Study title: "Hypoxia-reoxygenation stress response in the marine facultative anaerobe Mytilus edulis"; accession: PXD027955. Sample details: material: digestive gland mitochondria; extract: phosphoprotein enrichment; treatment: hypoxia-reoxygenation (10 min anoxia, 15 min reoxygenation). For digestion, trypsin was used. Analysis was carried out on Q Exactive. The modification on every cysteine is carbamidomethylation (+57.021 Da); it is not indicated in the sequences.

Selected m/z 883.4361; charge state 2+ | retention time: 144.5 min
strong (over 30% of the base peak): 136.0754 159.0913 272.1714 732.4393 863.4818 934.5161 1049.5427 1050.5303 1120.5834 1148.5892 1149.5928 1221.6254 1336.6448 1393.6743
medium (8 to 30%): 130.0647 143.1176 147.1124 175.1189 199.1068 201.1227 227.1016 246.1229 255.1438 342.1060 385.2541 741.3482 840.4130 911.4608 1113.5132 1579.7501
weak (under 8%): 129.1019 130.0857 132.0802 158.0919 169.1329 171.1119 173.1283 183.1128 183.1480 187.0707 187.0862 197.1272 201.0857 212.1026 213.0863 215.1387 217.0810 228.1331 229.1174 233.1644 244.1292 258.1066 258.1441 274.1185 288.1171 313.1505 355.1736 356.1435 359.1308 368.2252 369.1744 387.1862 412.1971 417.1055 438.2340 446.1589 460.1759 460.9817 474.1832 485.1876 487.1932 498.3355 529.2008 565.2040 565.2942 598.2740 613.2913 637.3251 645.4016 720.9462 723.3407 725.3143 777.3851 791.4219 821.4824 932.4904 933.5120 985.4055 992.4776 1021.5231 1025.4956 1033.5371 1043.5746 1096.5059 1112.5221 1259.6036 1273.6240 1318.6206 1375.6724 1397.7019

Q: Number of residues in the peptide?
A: A total of 16 residues.

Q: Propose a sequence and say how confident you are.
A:
1) VSWGDTADAMSFIIPR: 99%

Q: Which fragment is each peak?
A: y1-NH3 (158.0919) | immonium W (159.0913) | y1 (175.1189) | AD internal (187.0707) | DT internal (217.0810) | SW-CO internal (246.1229) | y2-NH3 (255.1438) | ADA internal (258.1066) | y2 (272.1714) | SW internal (274.1185) | DTA internal (288.1171) | b3-H2O (355.1736) | y3-NH3 (368.2252) | y3 (385.2541) | b4-H2O (412.1971) | y4 (498.3355) | y5 (645.4016) | y6 (732.4393) | y7 (863.4818) | y8 (934.5161) | y9 (1049.5427) | y10 (1120.5834) | y11 (1221.6254) | y12 (1336.6448) | y13-H2O (1375.6724) | y13 (1393.6743) | y14 (1579.7501)

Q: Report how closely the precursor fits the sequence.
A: Calc. m/z 883.4325, error +4.0 ppm.

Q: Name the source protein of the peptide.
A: Gamma-secretase subunit PEN-2 (MEDL_50273, A0A8S3TW81), residues 465 to 480.